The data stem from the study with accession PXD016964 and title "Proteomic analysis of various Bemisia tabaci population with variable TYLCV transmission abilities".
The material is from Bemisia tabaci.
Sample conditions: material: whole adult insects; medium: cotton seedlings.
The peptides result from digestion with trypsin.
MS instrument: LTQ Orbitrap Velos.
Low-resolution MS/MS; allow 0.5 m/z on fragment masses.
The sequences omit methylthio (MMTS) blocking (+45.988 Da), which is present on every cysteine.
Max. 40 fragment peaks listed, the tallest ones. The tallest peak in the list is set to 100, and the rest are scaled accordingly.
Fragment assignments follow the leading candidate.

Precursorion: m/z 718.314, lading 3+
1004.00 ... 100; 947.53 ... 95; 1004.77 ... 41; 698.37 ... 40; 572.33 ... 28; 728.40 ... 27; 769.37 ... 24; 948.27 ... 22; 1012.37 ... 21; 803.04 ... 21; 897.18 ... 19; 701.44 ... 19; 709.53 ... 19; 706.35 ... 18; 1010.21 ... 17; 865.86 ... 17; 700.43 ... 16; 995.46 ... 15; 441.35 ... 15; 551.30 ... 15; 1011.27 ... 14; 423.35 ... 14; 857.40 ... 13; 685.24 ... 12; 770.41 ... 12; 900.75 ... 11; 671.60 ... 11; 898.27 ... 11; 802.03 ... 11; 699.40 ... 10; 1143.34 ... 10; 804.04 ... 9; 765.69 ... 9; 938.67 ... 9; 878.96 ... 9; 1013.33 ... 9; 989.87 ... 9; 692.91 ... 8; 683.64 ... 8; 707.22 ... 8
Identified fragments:
423.35	y3
551.30	y4
572.33	y9^2
683.64	b13-18^2
692.91	b13^2
698.37	y5
699.40	y5 13C
728.40	b14^2
769.37	y6
770.41	y6 13C
802.03	b15^2
865.86	b16^2
897.18	b9
898.27	b9 13C
947.53	b17^2
995.46	y18^2 or y8-17
1004.00	b18^2
1010.21	b10
1011.27	b10 13C
1012.37	y8
1013.33	y8 13C
1143.34	y9
Matches:
* YGNQGCNGGLMDQAFQYIK [probable, 90%]
Chemical formula: C92H137N25O29S3
Monoisotopic mass: 2151.9176 Da
Bonds covered: 9 of 18
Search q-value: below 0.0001
Order not shown by the fragments: Y1-G9, D12-Q13